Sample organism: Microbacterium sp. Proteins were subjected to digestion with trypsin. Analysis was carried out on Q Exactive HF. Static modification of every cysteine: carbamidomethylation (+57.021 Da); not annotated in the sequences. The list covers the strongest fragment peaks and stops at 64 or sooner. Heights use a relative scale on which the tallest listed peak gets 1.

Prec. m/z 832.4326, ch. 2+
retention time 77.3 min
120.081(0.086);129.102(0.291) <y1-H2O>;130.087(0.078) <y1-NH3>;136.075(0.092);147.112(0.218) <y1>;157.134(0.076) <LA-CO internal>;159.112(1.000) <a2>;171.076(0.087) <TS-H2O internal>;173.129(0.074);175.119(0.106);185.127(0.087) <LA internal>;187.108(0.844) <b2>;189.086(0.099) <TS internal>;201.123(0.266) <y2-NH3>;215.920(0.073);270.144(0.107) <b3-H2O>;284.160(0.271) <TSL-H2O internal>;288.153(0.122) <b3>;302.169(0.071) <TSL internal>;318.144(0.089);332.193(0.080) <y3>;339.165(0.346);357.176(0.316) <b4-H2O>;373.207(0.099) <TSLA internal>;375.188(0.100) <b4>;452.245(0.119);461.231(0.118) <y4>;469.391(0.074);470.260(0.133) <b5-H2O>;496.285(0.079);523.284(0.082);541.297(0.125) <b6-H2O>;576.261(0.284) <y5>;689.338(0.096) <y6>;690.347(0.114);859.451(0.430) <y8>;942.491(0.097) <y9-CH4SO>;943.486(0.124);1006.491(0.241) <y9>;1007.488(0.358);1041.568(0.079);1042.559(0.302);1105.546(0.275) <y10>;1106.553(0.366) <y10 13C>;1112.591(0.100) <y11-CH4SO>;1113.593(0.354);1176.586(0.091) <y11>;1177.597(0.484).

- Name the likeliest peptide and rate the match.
  SVTSLAVM[+15.9949]GLLDENAK - 99%

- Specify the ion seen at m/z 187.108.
  Ion b2 is the peak at m/z 187.108: the first 2 residues (SV), charge 1+.